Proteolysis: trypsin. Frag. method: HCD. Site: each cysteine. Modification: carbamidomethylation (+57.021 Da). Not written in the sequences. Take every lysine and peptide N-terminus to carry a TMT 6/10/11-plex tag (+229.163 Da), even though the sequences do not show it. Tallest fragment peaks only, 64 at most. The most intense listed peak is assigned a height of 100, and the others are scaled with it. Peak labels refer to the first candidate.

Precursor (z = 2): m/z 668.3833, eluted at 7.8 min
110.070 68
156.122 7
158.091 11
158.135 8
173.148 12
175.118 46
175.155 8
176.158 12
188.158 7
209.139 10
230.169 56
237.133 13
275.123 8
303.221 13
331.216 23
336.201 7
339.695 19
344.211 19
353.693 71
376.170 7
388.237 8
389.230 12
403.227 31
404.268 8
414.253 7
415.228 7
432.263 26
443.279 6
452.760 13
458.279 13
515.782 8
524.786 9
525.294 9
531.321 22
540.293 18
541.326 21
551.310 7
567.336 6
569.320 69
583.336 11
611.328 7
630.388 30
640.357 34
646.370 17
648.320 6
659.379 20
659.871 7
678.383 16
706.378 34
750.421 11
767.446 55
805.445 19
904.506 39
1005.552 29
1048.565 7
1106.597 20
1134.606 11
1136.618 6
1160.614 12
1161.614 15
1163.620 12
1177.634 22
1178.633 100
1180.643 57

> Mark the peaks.
- 175.118: y1
- 531.321: y5
- 630.388: y6
- 767.446: y7
- 1005.552: y9
- 331.216: b1
- 432.263: b2
- 569.320: b3
- 706.378: b4
- 805.445: b5
- 403.227: b5++
- 904.506: b6
- 452.760: b6++
- 1048.565: b8
- 524.786: b8++
- 158.091: y1-NH3
- 415.228: y4-NH3
- 750.421: y7-NH3
- 414.253: b2-H2O
- 551.310: b3-H2O
- 515.782: b8-H2O++
- 303.221: a1
- 404.268: a2
- 541.326: a3
- 678.383: a4
- 659.379: precursor-H2O++
- 659.871: precursor-NH3++
- 209.139: internal-HV-CO
- 237.133: internal-HV
- 275.123: internal-HH
- 336.201: internal-HVV
- 376.170: internal-THH
- 110.070: imm. H
- 230.169: tag ion

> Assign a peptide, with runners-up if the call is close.
1. TTHHVVSGLR (0.99)